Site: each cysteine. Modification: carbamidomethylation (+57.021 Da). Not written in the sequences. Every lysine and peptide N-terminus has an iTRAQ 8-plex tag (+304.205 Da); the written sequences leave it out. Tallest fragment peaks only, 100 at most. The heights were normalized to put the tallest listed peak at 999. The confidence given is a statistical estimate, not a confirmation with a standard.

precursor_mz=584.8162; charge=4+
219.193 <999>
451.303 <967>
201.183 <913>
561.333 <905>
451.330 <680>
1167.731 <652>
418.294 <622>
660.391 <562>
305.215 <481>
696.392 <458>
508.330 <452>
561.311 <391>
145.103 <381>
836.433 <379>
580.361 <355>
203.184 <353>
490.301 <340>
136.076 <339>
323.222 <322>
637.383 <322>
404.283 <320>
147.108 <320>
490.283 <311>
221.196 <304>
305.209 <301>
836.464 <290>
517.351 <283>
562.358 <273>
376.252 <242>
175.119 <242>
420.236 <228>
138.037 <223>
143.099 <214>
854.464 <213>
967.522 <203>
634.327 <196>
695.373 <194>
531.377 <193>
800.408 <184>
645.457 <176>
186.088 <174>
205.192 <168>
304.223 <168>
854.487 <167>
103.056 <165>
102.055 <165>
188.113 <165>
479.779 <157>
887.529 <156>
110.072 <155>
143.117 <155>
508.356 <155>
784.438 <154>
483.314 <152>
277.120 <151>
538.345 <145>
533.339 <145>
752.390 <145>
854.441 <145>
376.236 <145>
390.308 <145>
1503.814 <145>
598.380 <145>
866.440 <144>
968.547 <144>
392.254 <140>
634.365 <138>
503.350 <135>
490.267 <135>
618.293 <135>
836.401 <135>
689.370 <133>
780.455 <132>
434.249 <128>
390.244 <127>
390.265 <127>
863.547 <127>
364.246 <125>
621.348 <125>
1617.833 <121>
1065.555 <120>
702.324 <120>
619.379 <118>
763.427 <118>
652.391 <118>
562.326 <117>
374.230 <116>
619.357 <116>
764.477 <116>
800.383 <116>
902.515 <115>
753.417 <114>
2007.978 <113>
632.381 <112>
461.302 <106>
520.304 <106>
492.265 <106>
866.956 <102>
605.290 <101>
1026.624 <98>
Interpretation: ANAVLNALAEGQQGDEK, very likely, 90%
Modified residues: only the fixed ones; Molecular formula: C85[13C]14H166N28[15N]2O34; Calculated monoisotopic mass: 2335.2593 Da; Mass error: -10.1 ppm; Matched intensity: 13%; Backbone bonds with an ion: 6 of 16; Protein: Probable 6-phosphogluconolactonase (Ahy_A08g037935, A0A445BSF3); Protein positions: 279-295; Residues the ladder does not order: V4-N6, A7-E10, G11-D15, E16-K17
Peaks accounted for:
| m/z | ion |
|---|---|
| 102.055 | immonium E |
| 305.215 | tag ion |
| 376.252 | b1 |
| 490.301 | b2 |
| 533.339 | a3 |
| 561.333 | b3 |
| 562.358 | y2-H2O |
| 580.361 | y2 |
| 887.529 | b6 |
| 1065.555 | y7 |

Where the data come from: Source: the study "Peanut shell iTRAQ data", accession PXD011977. The sample derives from Arachis hypogaea. The sample: run type: fraction series; material: shell; extract: high-pH reversed-phase peptide fraction; itraq channels: mixed treatment conditions. Proteins were digested with trypsin. What were the spectra measured on? TripleTOF 5600.